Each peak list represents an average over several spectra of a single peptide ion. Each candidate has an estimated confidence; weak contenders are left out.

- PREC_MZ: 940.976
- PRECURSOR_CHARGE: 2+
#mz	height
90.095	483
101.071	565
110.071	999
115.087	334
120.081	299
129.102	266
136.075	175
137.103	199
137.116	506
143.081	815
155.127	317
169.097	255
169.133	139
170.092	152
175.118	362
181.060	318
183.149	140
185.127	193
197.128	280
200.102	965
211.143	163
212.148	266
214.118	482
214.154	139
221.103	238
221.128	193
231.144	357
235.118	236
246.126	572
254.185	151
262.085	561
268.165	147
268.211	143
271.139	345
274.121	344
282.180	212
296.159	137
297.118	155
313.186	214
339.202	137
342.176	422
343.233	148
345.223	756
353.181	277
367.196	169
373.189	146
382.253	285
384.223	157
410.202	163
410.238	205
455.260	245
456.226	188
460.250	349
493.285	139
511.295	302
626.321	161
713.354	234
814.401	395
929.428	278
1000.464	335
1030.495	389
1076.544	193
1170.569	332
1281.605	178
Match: AAAQLQQGLADTSDENLK(+8)
Confidence in the match: 0.99
Could also be: none
Formula: C71[13C]6H129N21[15N]2O31
Calculated monoisotopic mass: 1879.9367 Da
Bonds covered: 14 of 17
From protein: Ancillary SecYEG translocon subunit (yfgM, P76576)
Position in protein: 107-124
Peak labels:
- y1 +K(+8), 155.127
- y2 +L, 268.211
- y3 +N, 382.253
- y4 +E, 511.295
- y5 +D, 626.321
- y6 +S, 713.354
- y7 +T, 814.401
- y8 +D, 929.428
- y9 +A, 1000.464
- y11 +GL, 1170.569
- b2 +AA, 143.081
- b3 +A, 214.118
- b4 +Q, 342.176
- b5 +L, 455.260
- y1-H2O, 137.116
- y4-H2O, 493.285
- y12-NH3, 1281.605
- a2, 115.087
- int(AAQ), 271.139
- int(AQL), 313.186
- int(AAQL), 384.223
- imm(Q), 101.071

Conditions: Origin (species): Escherichia coli. The fragmentation method was HCD.